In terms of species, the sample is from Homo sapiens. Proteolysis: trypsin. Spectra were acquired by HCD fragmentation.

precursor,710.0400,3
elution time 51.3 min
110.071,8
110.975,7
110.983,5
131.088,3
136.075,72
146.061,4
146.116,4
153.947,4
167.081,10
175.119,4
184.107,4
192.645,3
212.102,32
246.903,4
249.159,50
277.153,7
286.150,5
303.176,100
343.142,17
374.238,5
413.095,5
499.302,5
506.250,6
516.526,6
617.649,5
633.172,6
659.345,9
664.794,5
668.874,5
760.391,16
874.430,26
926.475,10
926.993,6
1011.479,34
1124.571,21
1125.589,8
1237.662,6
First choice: LYPNMTAVLLHNTQLDQR selected as M+1
Chance of being right: 85%
Competing matches: other, 15%
PTMs: none; Molecular formula: C93H151N27O28S; Cleavages seen: 10 of 17; Protein: Polyribonucleotide nucleotidyltransferase 1, mitochondrial (PNPT1, Q8TCS8); Protein positions: 698-715
Annotation:
110.071,8 "imm. H"
110.975,7 "unknown"
110.983,5 "unknown"
131.088,3 "unknown"
136.075,72 "imm. Y"
146.061,4 "unknown"
146.116,4 "unknown"
153.947,4 "unknown"
167.081,10 "unknown"
175.119,4 "y1"
184.107,4 "internal PN-CO"
192.645,3 "unknown"
212.102,32 "internal PN"
246.903,4 "unknown"
249.159,50 "a2"
277.153,7 "b2"
286.150,5 "y2-NH3"
303.176,100 "y2"
343.142,17 "internal PNM"
374.238,5 "unknown"
413.095,5 "unknown"
499.302,5 "unknown"
506.250,6 "y8^2"
516.526,6 "unknown"
617.649,5 "unknown"
633.172,6 "unknown"
659.345,9 "y5"
664.794,5 "unknown"
668.874,5 "y11^2"
760.391,16 "y6"
874.430,26 "y7"
926.475,10 "unknown"
926.993,6 "unknown"
1011.479,34 "y8"
1124.571,21 "y9"
1125.589,8 "unknown"
1237.662,6 "y10"